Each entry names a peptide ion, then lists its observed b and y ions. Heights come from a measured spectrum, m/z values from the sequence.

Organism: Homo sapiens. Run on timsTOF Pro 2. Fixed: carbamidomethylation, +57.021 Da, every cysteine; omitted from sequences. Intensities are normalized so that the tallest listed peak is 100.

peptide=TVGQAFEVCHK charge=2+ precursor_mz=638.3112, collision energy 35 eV
[284.17,53] y(2)
[386.20,60] b(4)
[444.20,100] y(3)
[543.27,51] y(4)
[672.31,37] y(5)
[819.38,24] y(6)
[832.42,40] b(8)
[890.42,21] y(7)
[1018.48,36] y(8)
[1075.50,41] y(9)

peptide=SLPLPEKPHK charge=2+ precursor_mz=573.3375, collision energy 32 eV
[284.17,56] y(2)
[298.18,43] b(3)
[381.22,60] y(3)
[509.32,100] y(4)
[638.36,31] y(5)
[735.41,97] y(6)
[848.50,32] y(7)
[945.55,83] y(8)

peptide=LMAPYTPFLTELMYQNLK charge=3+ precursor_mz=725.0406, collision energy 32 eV
[245.13,42] b(2)
[316.17,49] b(3)
[374.24,19] y(3)
[413.22,32] b(4)
[455.25,42] y(7)^2
[502.30,48] y(4)
[570.29,44] y(9)^2
[665.36,23] y(5)
[677.33,72] b(6)
[748.89,35] y(12)^2
[796.40,42] y(6)
[799.42,3] y(13)^2
[909.49,45] y(7)
[921.45,100] b(8)
[929.48,30] y(15)^2
[964.99,41] y(16)^2
[1034.54,28] b(9)
[1038.53,20] y(8)
[1135.59,22] b(10)
[1139.58,28] y(9)
[1252.66,26] y(10)
[1264.63,28] b(11)
[1496.78,26] y(12)

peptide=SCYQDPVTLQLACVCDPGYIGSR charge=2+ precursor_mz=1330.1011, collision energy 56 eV
[411.13,51] b(3)
[539.19,62] b(4)
[654.22,40] b(5)
[749.39,100] y(7)
[850.34,51] b(7)
[864.42,48] y(8)
[951.39,6] b(8)
[1064.47,35] b(9)
[1123.52,60] y(10)
[1283.55,47] y(11)
[1354.59,24] y(12)

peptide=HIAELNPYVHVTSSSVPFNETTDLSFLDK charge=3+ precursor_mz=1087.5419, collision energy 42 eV
[251.15,23] b(2)
[375.22,45] y(3)
[564.31,49] b(5)
[587.80,80] b(10)^2
[609.32,31] y(5)
[637.34,66] b(11)^2
[678.36,30] b(6)
[687.86,66] b(12)^2
[722.41,47] y(6)
[731.38,60] b(13)^2
[763.87,100] y(13)^2
[818.41,39] b(15)^2
[867.94,55] b(16)^2
[1037.54,64] b(9)
[1039.53,51] y(9)
[1047.03,57] b(19)^2
[1112.54,64] y(20)^2
[1168.57,38] y(10)
[1270.11,35] b(23)^2
[1526.74,41] y(13)
[1557.76,39] b(28)^2

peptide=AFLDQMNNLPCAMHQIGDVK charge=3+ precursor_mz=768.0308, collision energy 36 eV
[332.20,30] b(3)
[418.23,50] y(4)
[447.22,28] b(4)
[464.24,61] y(8)^2
[531.31,54] y(5)
[575.28,35] b(5)
[628.30,100] y(11)^2
[659.37,71] y(6)
[684.84,47] y(12)^2
[706.32,22] b(6)
[741.86,39] y(13)^2
[796.43,10] y(7)
[798.88,39] y(14)^2
[820.37,19] b(7)
[864.40,34] y(15)^2
[927.47,16] y(8)
[985.95,48] y(17)^2
[998.51,21] y(9)
[1042.49,49] y(18)^2
[1255.59,32] y(11)
[1596.76,30] y(14)

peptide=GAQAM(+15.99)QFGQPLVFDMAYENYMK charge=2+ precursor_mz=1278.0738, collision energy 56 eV
[441.22,94] y(3)
[475.20,68] b(5)
[555.26,100] y(4)
[603.26,73] b(6)
[684.30,61] y(5)
[750.32,72] b(7)
[807.35,30] b(8)
[847.37,61] y(6)
[918.40,77] y(7)
[935.40,53] b(9)
[1049.44,83] y(8)
[1164.47,55] y(9)
[1244.61,68] b(12)
[1311.54,61] y(10)
[1620.74,34] y(13)
[1637.75,15] b(15)

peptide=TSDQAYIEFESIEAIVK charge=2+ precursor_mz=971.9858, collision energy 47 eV
[430.30,100] y(4)
[432.17,48] b(4)
[503.21,57] b(5)
[559.34,54] y(5)
[666.27,62] b(6)
[759.46,53] y(7)
[779.36,23] b(7)
[908.40,30] b(8)
[1035.57,38] y(9)
[1164.61,47] y(10)
[1271.54,76] b(11)
[1277.70,53] y(11)

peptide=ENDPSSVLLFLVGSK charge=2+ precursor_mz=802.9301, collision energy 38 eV
[234.14,15] y(2)
[291.17,18] y(3)
[359.12,13] b(3)
[390.23,28] y(4)
[456.17,16] b(4)
[503.32,37] y(5)
[543.20,10] b(5)
[630.24,8] b(6)
[650.39,73] y(6)
[729.30,23] b(7)
[763.47,67] y(7)
[842.39,8] b(8)
[876.56,100] y(8)
[955.47,12] b(9)
[975.62,31] y(9)
[1062.66,36] y(10)
[1102.54,9] b(10)
[1149.69,20] y(11)
[1215.63,15] b(11)
[1246.74,32] y(12)
[1314.69,12] b(12)
[1361.77,9] y(13)
[1458.75,7] b(14)